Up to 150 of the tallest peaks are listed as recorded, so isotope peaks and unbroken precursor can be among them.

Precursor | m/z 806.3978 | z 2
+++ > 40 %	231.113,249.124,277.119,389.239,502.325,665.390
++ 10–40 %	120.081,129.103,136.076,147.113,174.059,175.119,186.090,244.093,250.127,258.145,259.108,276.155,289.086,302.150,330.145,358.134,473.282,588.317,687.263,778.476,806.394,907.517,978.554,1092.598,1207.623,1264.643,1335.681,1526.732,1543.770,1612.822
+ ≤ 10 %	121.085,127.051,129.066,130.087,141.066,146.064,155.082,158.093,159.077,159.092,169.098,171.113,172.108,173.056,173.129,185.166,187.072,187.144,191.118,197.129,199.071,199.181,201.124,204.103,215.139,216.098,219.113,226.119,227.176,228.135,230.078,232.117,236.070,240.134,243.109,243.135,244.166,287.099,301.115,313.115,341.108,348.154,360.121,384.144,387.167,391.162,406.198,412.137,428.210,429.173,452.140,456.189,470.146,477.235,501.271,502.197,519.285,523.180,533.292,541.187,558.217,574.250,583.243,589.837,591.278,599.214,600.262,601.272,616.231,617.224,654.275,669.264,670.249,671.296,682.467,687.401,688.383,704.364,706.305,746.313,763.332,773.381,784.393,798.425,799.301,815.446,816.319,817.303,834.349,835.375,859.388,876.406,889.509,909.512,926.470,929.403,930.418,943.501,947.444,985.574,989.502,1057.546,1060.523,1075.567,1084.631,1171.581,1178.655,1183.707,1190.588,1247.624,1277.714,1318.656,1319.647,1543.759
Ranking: {"EFAGDNAELYLLEK": "99%"}
Error: -1.1 ppm
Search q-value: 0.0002
Neutral mass: 1610.781 Da
Order taken from the database: E1-F2
Explained peaks: y(1) at 147.11; y(2) at 276.16; y(3) at 389.24; y(4) at 502.33; y(5) at 665.39; y(6) at 778.48; y(7) at 907.52; y(8) at 978.55; y(9) at 1092.60; y(10) at 1207.62; y(11) at 1264.64; y(12) at 1335.68; b(2) at 277.12; b(3) at 348.15; y(1)-H2O at 129.10; y(1)-NH3 at 130.09; y(2)-H2O at 258.15; y(7)-H2O at 889.51; y(9)-NH3 at 1075.57; y(10)-NH3 at 1190.59; y(11)-NH3 at 1247.62; b(2)-H2O at 259.11; b(3)-H2O at 330.15; b(4)-H2O at 387.17; b(5)-H2O at 502.20; b(6)-H2O at 616.23; b(6)-NH3 at 617.22; b(8)-H2O at 816.32; b(8)-NH3 at 817.30; b(9)-H2O at 929.40; a(2) at 249.12; int. AG at 129.07; int. GD at 173.06; int. FA-CO at 191.12; int. LL-CO at 199.18; int. EL-CO at 215.14; int. FA at 219.11; int. LL at 227.18; int. DN at 230.08; int. EL at 243.14; int. AGD at 244.09; int. GDN at 287.10; int. DNA at 301.12; int. AGDN at 358.13; int. FAGD at 391.16; int. ELY at 406.20; int. AELY at 477.24; int. ELYL at 519.29; imm. F at 120.08; imm. Y at 136.08; imm. F iso1 at 121.09; a(2) iso1 at 250.13

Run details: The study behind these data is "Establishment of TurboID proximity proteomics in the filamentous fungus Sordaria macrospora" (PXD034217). The sample comes from Sordaria macrospora. Mycelium ground in liquid nitrogen, lysed, SDS-denatured; biotinylated proteins enriched on Strep-Tactin Sepharose, short SDS-PAGE, in-gel trypsin digest, C18 StageTips; nanoLC C18 50 cm, Q Exactive HF, HCD, label-free quantification (MaxQuant). The sample: material: mycelium; medium: Sordaria Westergaard's medium with 50 nM biotin and 40 mg/L arginine; time: 4 days growth; treatment: biotin boost 10 µM, 30 min; extract: biotin affinity purification (Strep-Tactin). The proteins were cleaved with trypsin. MS/MS acquired on Q Exactive HF. Fragment peaks have been charge-reduced to 1+ wherever their charge could be determined.